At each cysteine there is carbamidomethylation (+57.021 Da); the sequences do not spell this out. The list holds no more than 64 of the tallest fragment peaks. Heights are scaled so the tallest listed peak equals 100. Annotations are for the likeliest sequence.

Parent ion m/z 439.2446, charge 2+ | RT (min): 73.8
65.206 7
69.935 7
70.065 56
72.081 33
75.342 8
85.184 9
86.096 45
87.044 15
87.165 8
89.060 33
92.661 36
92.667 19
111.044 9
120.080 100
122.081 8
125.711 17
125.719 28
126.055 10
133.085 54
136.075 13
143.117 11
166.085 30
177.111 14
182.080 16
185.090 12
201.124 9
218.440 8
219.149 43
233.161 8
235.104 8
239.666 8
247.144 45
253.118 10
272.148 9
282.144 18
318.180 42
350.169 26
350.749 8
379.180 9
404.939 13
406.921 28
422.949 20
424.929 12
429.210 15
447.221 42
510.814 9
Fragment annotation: [(70.065, "immonium P"), (72.081, "immonium V"), (86.096, "immonium L/I"), (120.080, "immonium F"), (166.085, "y1"), (185.090, "int(PS)"), (219.149, "a2"), (235.104, "y2-H2O"), (247.144, "b2"), (253.118, "y2"), (282.144, "int(PPS)"), (318.180, "b3"), (350.169, "y3"), (429.210, "y4-H2O"), (447.221, "y4")]
Candidate: VFAIPPSF - 99%
Modifications: none | Theoretical neutral mass: 876.4745 Da | Error: +0.1 ppm | Matched intensity: 53% | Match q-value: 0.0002 | Observed mass: 876.475 Da | Order not shown by the fragments: V1-F2

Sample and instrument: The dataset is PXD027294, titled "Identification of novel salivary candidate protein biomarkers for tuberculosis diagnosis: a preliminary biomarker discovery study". The sample under study is from Homo sapiens. The sample: material: saliva. Proteins were proteolysed with trypsin. Precursors were fragmented using HCD; instrument: Q Exactive.